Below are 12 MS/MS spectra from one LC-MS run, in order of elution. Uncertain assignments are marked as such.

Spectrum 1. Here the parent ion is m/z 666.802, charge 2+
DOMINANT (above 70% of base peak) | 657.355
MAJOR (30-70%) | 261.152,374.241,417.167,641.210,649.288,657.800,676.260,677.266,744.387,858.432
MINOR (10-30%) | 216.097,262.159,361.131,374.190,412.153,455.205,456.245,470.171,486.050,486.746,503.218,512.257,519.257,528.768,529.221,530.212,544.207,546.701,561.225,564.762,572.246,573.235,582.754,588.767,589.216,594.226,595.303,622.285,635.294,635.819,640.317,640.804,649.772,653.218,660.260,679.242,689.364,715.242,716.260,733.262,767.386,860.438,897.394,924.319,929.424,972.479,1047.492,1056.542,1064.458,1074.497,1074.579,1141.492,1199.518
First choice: [Carbamidomethyl]-SDTNNSGPEINK (0.70)
Peak labels: 261.152 = y2, 374.241 = y3, 657.355 = y6, 744.387 = y7, 858.432 = y8, 972.479 = y9, 486.746 = y9^2+, 361.131 = b3, 589.216 = b5, 676.260 = b6, 733.262 = b7, 716.260 = b7-NH3, 561.225 = a5, 657.800 = parent-H2O^2+

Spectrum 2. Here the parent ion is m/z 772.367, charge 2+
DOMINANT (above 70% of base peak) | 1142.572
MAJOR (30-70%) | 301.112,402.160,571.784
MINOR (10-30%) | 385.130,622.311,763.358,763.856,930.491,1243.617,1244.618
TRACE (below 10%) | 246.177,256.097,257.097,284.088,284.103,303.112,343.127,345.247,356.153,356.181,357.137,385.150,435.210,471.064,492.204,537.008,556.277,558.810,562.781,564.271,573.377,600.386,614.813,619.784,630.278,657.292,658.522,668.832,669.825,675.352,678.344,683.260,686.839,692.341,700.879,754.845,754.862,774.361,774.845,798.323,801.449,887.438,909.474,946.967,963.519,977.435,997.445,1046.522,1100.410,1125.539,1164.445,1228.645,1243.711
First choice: [Carbamidomethyl]-DQTPDENDQVVVK (0.70)
Peak labels: 246.177 = y2, 345.247 = y3, 801.449 = y7, 930.491 = y8, 1142.572 = y10, 571.784 = y10^2+, 1243.617 = y11, 622.311 = y11^2+, 301.112 = b2, 402.160 = b3, 1100.410 = b9, 1125.539 = y10-NH3, 562.781 = y10-H2O^2+, 284.088 = b2-NH3, 385.130 = b3-NH3, 763.358 = parent-H2O^2+, 763.856 = parent-NH3^2+

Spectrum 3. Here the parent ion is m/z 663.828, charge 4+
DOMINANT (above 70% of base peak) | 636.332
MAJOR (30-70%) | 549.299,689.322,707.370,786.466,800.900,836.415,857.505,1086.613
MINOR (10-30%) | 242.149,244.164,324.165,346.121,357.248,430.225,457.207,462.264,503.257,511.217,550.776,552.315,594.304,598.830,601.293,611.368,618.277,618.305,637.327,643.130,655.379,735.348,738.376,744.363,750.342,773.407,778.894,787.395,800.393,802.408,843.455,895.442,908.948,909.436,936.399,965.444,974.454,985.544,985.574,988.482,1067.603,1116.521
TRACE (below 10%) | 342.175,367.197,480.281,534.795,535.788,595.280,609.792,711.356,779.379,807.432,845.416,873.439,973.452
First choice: not identified

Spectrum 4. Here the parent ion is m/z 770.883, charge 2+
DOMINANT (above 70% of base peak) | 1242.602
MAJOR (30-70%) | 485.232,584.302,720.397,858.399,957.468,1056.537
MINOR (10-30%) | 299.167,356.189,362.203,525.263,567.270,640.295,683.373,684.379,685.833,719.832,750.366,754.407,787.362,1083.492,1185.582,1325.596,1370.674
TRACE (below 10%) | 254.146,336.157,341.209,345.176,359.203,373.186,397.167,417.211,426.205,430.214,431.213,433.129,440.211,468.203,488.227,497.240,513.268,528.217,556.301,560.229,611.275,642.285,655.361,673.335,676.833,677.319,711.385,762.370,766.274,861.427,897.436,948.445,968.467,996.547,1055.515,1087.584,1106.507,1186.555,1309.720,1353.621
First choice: [Carbamidomethyl]-LQGEVVAFDYQSK (0.90)
Elemental formula: C69H105N17O23 | Bonds covered: 10 of 12
Peak labels: 362.203 = y3, 525.263 = y4, 640.295 = y5, 787.362 = y6, 858.399 = y7, 957.468 = y8, 1056.537 = y9, 1185.582 = y10, 1242.602 = y11, 1370.674 = y12, 685.833 = y12^2+, 299.167 = b2, 356.189 = b3, 485.232 = b4, 584.302 = b5, 683.373 = b6, 754.407 = b7, 345.176 = y3-NH3, 1353.621 = y12-NH3, 676.833 = y12-H2O^2+, 677.319 = y12-NH3^2+, 468.203 = b4-NH3, 567.270 = b5-NH3, 762.370 = parent-NH3^2+

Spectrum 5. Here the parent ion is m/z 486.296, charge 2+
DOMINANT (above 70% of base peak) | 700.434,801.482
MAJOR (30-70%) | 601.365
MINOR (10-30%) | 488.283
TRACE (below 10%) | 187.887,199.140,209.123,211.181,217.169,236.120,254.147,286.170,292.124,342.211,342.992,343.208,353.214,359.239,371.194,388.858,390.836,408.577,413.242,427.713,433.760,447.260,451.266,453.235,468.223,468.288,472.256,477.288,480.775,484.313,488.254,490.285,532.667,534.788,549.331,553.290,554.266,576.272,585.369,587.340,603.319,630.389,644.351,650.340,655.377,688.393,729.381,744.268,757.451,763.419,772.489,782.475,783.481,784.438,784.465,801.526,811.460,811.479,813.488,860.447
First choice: [Carbamidomethyl]-ITVLEALR (0.85)
Elemental formula: C43H78N12O13 | Bonds covered: 5 of 7
Peak labels: 359.239 = y3, 488.283 = y4, 601.365 = y5, 700.434 = y6, 801.482 = y7, 484.313 = b4, 342.211 = y3-NH3, 254.147 = b2-H2O, 353.214 = b3-H2O, 477.288 = parent-H2O^2+, 413.242 = int(VLEA)

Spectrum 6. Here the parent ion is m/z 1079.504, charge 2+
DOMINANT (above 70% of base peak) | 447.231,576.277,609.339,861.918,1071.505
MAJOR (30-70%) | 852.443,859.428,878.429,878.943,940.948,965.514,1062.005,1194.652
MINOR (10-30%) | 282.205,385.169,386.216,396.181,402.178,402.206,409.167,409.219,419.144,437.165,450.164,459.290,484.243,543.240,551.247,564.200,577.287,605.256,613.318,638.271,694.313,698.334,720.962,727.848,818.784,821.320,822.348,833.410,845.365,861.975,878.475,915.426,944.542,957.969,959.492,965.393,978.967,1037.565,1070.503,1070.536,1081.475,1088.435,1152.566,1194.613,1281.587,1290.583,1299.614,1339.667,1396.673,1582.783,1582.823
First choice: unidentified

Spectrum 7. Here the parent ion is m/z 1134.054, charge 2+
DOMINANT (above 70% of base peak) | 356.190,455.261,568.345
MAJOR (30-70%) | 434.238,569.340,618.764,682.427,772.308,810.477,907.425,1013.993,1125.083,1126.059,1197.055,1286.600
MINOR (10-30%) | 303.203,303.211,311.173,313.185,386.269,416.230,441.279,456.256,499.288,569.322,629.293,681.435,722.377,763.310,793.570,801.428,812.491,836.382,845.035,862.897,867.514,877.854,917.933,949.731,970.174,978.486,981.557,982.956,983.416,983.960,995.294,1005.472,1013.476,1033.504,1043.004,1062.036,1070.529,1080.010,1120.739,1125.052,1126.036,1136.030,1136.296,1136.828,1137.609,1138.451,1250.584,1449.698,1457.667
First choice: [Carbamidomethyl]-AINVLLEGNPDTHSWEMVGK (0.75)
Peak labels: 303.203 = y3, 434.238 = y4, 836.382 = y7, 1286.600 = y11, 1457.667 = y13, 1013.476 = y18^2+, 356.190 = b3, 455.261 = b4, 568.345 = b5, 681.435 = b6, 810.477 = b7, 982.956 = b17^2+, 416.230 = y4-H2O, 1125.052 = parent-H2O^2+

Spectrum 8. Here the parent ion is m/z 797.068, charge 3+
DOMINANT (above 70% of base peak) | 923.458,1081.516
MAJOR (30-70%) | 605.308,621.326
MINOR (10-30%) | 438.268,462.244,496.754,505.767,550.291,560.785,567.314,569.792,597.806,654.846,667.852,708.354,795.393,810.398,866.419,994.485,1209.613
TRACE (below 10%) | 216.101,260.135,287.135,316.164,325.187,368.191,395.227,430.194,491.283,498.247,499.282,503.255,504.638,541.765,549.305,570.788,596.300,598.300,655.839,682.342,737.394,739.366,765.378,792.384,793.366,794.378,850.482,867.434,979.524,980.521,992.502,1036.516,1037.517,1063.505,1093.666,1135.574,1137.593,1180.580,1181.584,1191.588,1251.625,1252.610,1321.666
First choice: [Carbamidomethyl]-GPLLEDGALSQAVSAGASSPEFTK (0.35)
Peak labels: 395.227 = y3, 621.326 = y5, 708.354 = y6, 795.393 = y7, 866.419 = y8, 923.458 = y9, 994.485 = y10, 1081.516 = y11, 1180.580 = y12, 1251.625 = y13, 325.187 = b3, 438.268 = b4, 567.314 = b5, 682.342 = b6, 739.366 = b7, 810.398 = b8, 1209.613 = b12, 1063.505 = y11-H2O, 549.305 = b5-H2O, 792.384 = b8-H2O, 992.502 = b10-H2O, 1191.588 = b12-H2O, 287.135 = int(SQA)

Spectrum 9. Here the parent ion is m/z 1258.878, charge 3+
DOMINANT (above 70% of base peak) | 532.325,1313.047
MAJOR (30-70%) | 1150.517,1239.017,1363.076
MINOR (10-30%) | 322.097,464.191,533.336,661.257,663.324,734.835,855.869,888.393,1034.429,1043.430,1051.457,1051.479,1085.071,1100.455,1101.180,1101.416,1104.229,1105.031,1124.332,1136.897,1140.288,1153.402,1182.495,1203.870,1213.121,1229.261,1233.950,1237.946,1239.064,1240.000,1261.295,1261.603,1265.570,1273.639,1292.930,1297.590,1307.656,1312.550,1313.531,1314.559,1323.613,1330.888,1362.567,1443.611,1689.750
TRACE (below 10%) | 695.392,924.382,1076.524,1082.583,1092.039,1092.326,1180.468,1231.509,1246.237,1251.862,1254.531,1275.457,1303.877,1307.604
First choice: C[Carbamidomethyl]VADNTNLYVFGGYNPDYDESGGPDNEDYPLFR selected as M+1 (0.90)
Elemental formula: C166H229N41O59S | Bonds covered: 11 of 32
Peak labels: 532.325 = y4, 695.392 = y5, 1265.570 = y10, 855.869 = y15^2+, 1043.430 = y18^2+, 1100.455 = y19^2+, 1239.017 = y22^2+, 1312.550 = y23^2+, 1443.611 = y25^2+, 661.257 = b6, 888.393 = b8, 1051.457 = b9, 1150.517 = b10, 1297.590 = b11, 1034.429 = b9-NH3, 1313.047 = y23^2+ isotope

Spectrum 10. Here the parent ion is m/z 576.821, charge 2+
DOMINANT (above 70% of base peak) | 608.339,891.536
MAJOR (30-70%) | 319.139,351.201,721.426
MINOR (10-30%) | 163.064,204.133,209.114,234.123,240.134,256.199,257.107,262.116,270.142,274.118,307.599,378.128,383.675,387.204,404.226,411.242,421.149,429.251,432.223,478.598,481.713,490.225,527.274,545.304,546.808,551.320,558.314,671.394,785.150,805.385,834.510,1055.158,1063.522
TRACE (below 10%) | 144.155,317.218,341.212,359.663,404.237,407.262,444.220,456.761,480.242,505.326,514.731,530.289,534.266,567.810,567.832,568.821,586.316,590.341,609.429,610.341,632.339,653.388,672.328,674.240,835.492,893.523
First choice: [Carbamidomethyl]-GFGLLGSIFGK (0.70)
Peak labels: 204.133 = y2, 351.201 = y3, 551.320 = y5, 608.339 = y6, 721.426 = y7, 834.510 = y8, 891.536 = y9, 262.116 = b2, 319.139 = b3, 432.223 = b4, 545.304 = b5, 590.341 = y6-H2O, 234.123 = a2, 404.226 = a4, 567.810 = parent-H2O^2+

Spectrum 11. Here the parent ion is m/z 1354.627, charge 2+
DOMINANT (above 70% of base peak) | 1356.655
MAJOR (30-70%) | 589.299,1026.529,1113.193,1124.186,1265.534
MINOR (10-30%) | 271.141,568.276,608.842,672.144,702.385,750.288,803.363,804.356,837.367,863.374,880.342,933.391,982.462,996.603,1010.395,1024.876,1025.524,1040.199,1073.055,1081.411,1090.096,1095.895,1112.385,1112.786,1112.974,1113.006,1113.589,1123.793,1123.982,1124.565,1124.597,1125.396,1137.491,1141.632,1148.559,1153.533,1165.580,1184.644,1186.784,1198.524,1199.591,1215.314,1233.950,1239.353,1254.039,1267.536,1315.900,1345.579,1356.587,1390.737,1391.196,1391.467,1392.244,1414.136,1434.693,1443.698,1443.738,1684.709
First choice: ADDTFEALC[Carbamidomethyl]IEPFSSPPELPDVMK (0.90)
Elemental formula: C120H182N26O41S2 | Bonds covered: 7 of 23
Peak labels: 589.299 = y5, 702.385 = y6, 1025.524 = y9, 1199.591 = y11, 1443.738 = y13, 750.288 = b7, 863.374 = b8, 1265.534 = b11

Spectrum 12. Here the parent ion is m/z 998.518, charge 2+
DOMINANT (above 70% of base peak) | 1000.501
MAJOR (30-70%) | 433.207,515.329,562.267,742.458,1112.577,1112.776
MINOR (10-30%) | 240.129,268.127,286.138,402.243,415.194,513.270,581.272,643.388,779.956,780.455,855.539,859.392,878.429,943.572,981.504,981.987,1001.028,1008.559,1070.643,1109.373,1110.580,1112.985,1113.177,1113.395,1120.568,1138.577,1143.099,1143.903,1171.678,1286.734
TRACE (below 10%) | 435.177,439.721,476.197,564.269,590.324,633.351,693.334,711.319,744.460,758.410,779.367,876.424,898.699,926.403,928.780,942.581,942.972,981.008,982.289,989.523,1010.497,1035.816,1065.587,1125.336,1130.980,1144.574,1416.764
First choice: [Carbamidomethyl]-EVFFMNTQSIVQLVQR (0.50) or E[Carbamidomethyl]VFFMNTQSIVQLVQR (0.10)
The peaks do not settle the modification site.
Peak labels (top candidate): 402.243 = y3, 515.329 = y4, 643.388 = y5, 742.458 = y6, 855.539 = y7, 942.581 = y8, 1070.643 = y9, 1171.678 = y10, 1416.764 = y12, 286.138 = b2, 433.207 = b3, 711.319 = b5, 926.403 = b7, 268.127 = b2-H2O, 415.194 = b3-H2O, 562.267 = b4-H2O, 989.523 = parent-H2O^2+

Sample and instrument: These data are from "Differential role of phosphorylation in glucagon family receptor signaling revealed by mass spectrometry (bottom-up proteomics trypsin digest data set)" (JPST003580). In terms of species, the sample is from Homo sapiens. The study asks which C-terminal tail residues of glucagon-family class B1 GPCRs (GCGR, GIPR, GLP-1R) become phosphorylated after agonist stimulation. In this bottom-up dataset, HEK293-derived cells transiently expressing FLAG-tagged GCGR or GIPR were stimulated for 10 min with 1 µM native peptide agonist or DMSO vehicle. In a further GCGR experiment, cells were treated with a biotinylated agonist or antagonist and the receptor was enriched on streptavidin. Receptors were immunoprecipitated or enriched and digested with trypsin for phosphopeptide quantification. FreeStyle 293-F lysates; anti-FLAG (or streptavidin) enrichment on AssayMap Bravo; reduction, alkylation, trypsin/Lys-C digest; nanoElute C18 80 min gradient on timsTOF Pro, DDA-PASEF and DIA-PASEF; Mascot search and Skyline quantification. The sample: strain: FreeStyle 293-F; material: cells; treatment: biotinylated GCGR agonist; dose: 1 µM; time: 10 min. Digestion enzyme: trypsin.